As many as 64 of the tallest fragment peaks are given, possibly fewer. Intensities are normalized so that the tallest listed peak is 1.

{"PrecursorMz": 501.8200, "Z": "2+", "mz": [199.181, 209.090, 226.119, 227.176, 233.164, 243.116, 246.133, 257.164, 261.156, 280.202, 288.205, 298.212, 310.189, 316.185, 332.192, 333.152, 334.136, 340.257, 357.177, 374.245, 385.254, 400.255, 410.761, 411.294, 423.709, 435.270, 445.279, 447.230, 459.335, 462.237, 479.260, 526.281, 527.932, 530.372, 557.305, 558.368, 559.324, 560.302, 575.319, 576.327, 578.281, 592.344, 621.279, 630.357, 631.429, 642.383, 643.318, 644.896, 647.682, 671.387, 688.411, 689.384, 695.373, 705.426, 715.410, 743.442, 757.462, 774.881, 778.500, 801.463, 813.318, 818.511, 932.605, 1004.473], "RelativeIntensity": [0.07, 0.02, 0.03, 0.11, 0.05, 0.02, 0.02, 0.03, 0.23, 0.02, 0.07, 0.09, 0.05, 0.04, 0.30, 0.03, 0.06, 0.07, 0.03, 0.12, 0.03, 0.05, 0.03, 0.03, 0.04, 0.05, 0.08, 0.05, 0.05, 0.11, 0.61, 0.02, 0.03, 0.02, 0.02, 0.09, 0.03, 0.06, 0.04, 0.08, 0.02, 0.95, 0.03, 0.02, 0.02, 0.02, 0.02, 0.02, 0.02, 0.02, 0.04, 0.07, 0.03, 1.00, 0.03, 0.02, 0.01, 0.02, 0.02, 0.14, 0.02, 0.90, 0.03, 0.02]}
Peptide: ALLLIFANK [tentative]; alternatively AIILIFANK [tentative]
I/L variants: identical fragment masses.
Neutral mass: 1001.625 Da
Fragment assignments, assuming the first: 261.156 [y2], 332.192 [y3], 479.260 [y4], 592.344 [y5], 705.426 [y6], 818.511 [y7], 298.212 [b3], 411.294 [b4], 462.237 [y4-NH3], 575.319 [y5-NH3], 280.202 [b3-H2O], 199.181 [internal-LL-CO], 227.176 [internal-LL], 333.152 [internal-FAN], 340.257 [internal-LLL], 374.245 [internal-LIF], 445.279 [internal-LIFA]

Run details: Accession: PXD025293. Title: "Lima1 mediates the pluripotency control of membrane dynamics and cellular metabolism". The sample was sourced from Mus musculus. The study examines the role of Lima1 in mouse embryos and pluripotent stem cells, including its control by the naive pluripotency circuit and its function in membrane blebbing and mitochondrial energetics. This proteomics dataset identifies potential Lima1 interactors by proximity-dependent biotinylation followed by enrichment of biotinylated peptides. Sample details: treatment: proximity-dependent biotinylation of Lima1 interactors; extract: anti-biotin antibody enrichment of biotinylated peptides. Digestion of the proteins employed trypsin. Instrument = timsTOF Pro. The peak lists were processed by MaxQuant, which moves fragments of known charge to their 1+ m/z.